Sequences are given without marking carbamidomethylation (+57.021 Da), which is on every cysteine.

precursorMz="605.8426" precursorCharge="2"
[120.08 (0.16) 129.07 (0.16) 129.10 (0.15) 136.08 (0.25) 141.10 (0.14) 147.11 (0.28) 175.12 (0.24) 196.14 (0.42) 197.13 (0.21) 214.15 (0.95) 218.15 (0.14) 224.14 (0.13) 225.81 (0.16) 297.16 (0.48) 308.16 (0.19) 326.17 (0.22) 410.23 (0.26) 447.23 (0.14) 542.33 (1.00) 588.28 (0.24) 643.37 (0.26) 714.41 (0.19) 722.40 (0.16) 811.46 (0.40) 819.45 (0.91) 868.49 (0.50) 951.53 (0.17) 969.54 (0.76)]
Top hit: QITGPATPAQVK
P(correct): 99%
Alternative assignments: none in contention
Chemical formula: C53H91N15O17 | Backbone bonds with an ion: 7 of 11 | Neutral mass: 1209.671 Da
What each peak is: 542.33 (y5), 214.15 (a2), 819.45 (b9-H2O), 969.54 (y10), 868.49 (y9), 297.16 (internal-PAQ), 811.46 (y8), 147.11 (y1), 643.37 (y6), 326.17 (b3-NH3), 714.41 (y7), 951.53 (y10-H2O), 129.10 (y1-H2O), 224.14 (b2-H2O)

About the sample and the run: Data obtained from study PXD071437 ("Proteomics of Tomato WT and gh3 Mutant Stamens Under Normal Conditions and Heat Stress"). Organism of origin: Solanum lycopersicum. Digestion was done with trypsin. The spectra were recorded on Q Exactive.